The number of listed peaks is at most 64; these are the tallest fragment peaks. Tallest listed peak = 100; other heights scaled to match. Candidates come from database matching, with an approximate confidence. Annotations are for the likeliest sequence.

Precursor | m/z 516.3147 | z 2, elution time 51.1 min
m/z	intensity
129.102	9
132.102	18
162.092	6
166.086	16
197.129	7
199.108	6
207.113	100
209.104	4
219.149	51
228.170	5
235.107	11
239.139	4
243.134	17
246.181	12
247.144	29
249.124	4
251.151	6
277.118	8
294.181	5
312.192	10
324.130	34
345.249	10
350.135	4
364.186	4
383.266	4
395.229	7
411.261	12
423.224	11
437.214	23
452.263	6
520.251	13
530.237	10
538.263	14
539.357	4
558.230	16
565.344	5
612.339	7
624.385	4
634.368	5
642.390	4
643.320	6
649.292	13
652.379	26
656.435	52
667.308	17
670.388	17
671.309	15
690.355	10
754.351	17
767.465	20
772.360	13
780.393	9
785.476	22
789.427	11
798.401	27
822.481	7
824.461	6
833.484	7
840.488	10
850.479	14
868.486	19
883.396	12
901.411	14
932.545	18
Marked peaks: y2 +KV at 246.181 | y3 +V at 345.249 | y6 +PTI at 656.435 | y7 +E at 785.476 | y8 +F at 932.545 | b2 +VF at 247.144 | y2-H2O at 228.170 | y7-H2O at 767.465 | a2 at 219.149 | internal PTI-H2O at 294.181 | internal PTI at 312.192 | internal PTIV at 411.261 | internal PTIVK at 539.357
Candidate peptides:
1. VFEPTIVKV [0.99]
PTMs: none | Formula: C50H82N10O13 | Error: +8.3 ppm | Intensity explained: 28% | Backbone bonds with an ion: 5 of 8 | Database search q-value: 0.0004 | Taxon: Homo sapiens | Precursor neutral mass: 1030.615 Da
Another precursor seems to contribute: SFDAHLTEL [z=2] - y1 at 132.102 | b2 at 235.107 | b3 at 350.135 | b5 at 558.230 | y5 at 612.339 | b7 at 772.360 | y7 at 798.401 | b8 at 901.411

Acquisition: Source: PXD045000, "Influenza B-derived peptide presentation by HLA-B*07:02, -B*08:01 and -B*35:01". Material from Homo sapiens was analysed. The sample: strain: C1R.B*35:01; material: B-lymphoblastoid cells; genotype: transfected with HLA-B*35:01; treatment: uninfected; extract: HLA class I peptides immunopurified with W6/32 antibody; fraction: pool 2. Protease digestion: not performed. Instrument for these spectra: Q Exactive.